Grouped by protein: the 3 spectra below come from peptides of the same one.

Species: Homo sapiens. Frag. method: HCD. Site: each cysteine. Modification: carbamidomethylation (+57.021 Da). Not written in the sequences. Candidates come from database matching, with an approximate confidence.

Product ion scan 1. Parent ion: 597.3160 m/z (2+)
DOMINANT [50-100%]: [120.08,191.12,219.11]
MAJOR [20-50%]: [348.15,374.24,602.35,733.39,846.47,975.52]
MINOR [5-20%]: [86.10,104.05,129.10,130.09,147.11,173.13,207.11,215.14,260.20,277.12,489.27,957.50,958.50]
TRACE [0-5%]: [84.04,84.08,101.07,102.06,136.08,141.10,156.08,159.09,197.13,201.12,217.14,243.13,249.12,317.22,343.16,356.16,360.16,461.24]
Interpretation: AFELMLDGGLK (confident)
Assignments: Imm-E-H2O 84.04 | Imm-K-NH3 84.08 | Imm-L/I 86.10 | Imm-E 102.06 | Imm-M 104.05 | Imm-F 120.08 | y1-H2O 129.10 | y1-NH3 130.09 | y1 147.11 | a2 191.12 | int(EL-CO) 215.14 | b2 219.11 | int(EL) 243.13 | int(FE-CO) 249.12 | y2 260.20 | int(FE) 277.12 | y3 317.22 | int(LDGG) 343.16 | b3 348.15 | int(MLD) 360.16 | y4 374.24 | b4 461.24 | y5 489.27 | y6 602.35 | y7 733.39 | y8 846.47 | y9-H2O 957.50 | y9-H2O 13C 958.50 | y9 975.52

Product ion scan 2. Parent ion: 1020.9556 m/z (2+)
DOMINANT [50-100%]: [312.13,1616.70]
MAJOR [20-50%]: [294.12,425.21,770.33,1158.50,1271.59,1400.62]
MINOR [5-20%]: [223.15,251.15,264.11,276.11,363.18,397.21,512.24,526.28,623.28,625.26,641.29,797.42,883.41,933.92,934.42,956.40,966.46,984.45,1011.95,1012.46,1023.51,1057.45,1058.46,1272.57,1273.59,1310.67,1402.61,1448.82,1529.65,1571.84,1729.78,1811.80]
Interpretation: SSHISEELTTTTEMMMGR (confident)
Assignments: int(HI-CO) 223.15 | int(HI) 251.15 | b3-H2O 294.12 | b3 312.13 | y3 363.18 | b4 425.21 | b5 512.24 | b6-H2O 623.28 | y5 625.26 | b6 641.29 | b7 770.33 | b8 883.41 | y16^2+ 933.92 | y16^2+ 13C 934.42 | y8 956.40 | b9-H2O 966.46 | b9 984.45 | precursor-H2O^2+ 1011.95 | y9 1057.45 | y10 1158.50 | y11 1271.59 | y12 1400.62 | y13 1529.65 | y14 1616.70 | y15 1729.78

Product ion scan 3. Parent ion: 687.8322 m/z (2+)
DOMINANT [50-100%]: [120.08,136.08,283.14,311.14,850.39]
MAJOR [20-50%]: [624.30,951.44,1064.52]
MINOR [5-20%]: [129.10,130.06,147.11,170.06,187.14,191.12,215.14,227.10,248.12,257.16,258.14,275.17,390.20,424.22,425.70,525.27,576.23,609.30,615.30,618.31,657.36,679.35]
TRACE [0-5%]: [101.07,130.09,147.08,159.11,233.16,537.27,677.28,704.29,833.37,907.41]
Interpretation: FYLTPESFDQK (confident)
Assignments: Imm-Q 101.07 | Imm-F 120.08 | y1-H2O 129.10 | y1-NH3 130.09 | Imm-Y 136.08 | y1 147.11 | int(LT-CO) 187.14 | int(LT) 215.14 | int(PE) 227.10 | y2-H2O 257.16 | y2-NH3 258.14 | y2 275.17 | a2 283.14 | b2 311.14 | y3 390.20 | b3 424.22 | y7^2+ 425.70 | b4 525.27 | y4 537.27 | int(PESFD) 576.23 | y5 624.30 | int(PESFDQ) 704.29 | y7-NH3 833.37 | y7 850.39 | y8 951.44 | y9 1064.52

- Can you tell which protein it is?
  Beta-parvin (PARVB, Q9HBI1).

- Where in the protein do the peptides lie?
  SSHISEELTTTTEMMMGR (219-236), FYLTPESFDQK (305-315), AFELMLDGGLK (322-332).

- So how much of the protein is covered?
  40 out of 364 residues (11%).